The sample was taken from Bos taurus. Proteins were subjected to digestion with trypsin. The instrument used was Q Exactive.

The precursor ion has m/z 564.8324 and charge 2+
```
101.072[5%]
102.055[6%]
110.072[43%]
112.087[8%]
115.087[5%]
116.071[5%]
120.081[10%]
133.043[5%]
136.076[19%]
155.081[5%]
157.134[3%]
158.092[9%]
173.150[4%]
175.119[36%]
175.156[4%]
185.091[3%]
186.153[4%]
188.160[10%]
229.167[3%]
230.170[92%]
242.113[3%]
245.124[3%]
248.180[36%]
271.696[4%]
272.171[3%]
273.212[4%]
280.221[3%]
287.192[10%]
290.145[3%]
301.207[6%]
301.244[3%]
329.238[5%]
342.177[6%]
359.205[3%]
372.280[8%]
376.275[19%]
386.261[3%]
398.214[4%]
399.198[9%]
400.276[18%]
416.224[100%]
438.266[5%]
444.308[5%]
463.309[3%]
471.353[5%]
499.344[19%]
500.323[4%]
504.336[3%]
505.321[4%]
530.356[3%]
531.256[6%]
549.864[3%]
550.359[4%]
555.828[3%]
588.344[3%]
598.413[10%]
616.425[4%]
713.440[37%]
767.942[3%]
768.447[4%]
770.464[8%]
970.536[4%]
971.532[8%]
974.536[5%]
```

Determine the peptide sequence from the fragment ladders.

Precursor record: m/z 564.8324 | charge 2+ | neutral mass 1127.650 Da.

y series, reading in from the C-terminus, initial value water plus a proton (19.018):
y1 175.119: +156.101 = R
y3 359.205: +184.086 = a gap that may be P + S (this step gives no order)
y4 416.224: +57.019 = G
y5 531.256: +115.032 = maybe D
MH+ minus the last y ion: 597.40 = an open gap

The b ladder begins at 1.007 (a proton) and is read from the N-terminus:
b1 287.192: +286.185 = G with the terminal +229.16
b2 400.276: +113.084 = L/I
b3 499.344: +99.068 = V
b4 598.413: +99.069 = V
b5 713.440: +115.027 = maybe D
b6 770.464: +57.024 = G
From the last b ion to the whole peptide (MH+ - H2O): 340.18 = an open gap

Combined: (+229.16)-GLVV(115.027 Da)G(184.086 Da)R. These steps give only the mass of each gap. Read L as L or I.

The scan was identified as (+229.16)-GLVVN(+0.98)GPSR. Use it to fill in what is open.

The gap of 115.027 is N(+0.98), calculated 115.027.
The gap of 184.086 is PS, calculated 184.085.
The peptide's calculated mass is 1127.650 Da.

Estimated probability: 99%
Matched peaks: 112.087 R-NH3 immonium | 155.081 GP internal | 158.092 y1-NH3 | 175.119 y1 | 185.091 PS internal | 230.170 tag ion | 242.113 GPS internal | 245.124 y2-NH3 | 287.192 b1 | 342.177 y3-NH3 | 359.205 y3 | 372.280 a2 | 398.214 y4-H2O | 399.198 y4-NH3 | 400.276 b2 | 416.224 y4 | 471.353 a3 | 499.344 b3 | 531.256 y5 | 555.828 precursor-H2O 2+ | 598.413 b4 | 713.440 b5 | 770.464 b6